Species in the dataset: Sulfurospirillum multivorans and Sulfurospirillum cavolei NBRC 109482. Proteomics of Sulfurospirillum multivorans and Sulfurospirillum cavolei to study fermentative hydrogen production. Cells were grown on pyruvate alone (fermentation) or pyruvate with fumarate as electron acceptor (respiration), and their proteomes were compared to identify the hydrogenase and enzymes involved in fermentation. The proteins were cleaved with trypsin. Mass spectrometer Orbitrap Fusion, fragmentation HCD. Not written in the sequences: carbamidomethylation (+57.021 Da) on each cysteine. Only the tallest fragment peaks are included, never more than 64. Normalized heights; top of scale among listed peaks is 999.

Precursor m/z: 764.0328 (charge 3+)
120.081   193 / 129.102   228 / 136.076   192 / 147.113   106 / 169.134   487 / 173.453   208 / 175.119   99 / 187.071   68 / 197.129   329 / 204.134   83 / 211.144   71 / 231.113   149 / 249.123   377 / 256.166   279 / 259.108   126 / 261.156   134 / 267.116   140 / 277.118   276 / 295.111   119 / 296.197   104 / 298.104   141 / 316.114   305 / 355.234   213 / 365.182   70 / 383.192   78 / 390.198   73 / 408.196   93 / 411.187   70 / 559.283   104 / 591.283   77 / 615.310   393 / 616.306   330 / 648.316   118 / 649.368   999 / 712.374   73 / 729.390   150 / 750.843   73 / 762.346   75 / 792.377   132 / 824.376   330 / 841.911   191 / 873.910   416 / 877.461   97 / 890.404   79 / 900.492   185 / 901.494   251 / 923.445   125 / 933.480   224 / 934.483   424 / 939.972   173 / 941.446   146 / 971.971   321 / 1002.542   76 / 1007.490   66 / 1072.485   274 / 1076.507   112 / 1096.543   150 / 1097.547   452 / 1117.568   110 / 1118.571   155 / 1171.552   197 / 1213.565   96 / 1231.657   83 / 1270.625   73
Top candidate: EFAPVVFDATHSVQM[+15.9949]PGAEGGK (99%)
Mods: oxidation on M15
Elemental formula: C101H152N26O33S
Calculated monoisotopic mass: 2289.0736 Da
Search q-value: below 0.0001
Species: Sulfurospirillum multivorans
Assignments:
- immonium F, 120.081
- y1-H2O, 129.102
- y1, 147.113
- y2, 204.134
- a2, 249.123
- b2-H2O, 259.108
- y3, 261.156
- b2, 277.118
- int. PVV, 296.197
- y4, 390.198
- y7, 615.310
- y19+++, 648.316
- y15++, 750.843
- y8, 762.346
- y16-CH4SO++, 792.377
- y16++, 824.376
- y17-CH4SO++, 841.911
- y17++, 873.910
- y9, 890.404
- y18++, 923.445
- y19-CH4SO++, 939.972
- y19++, 971.971
- y20++, 1007.490
- b21++, 1072.485
- y11, 1076.507
- y12, 1213.565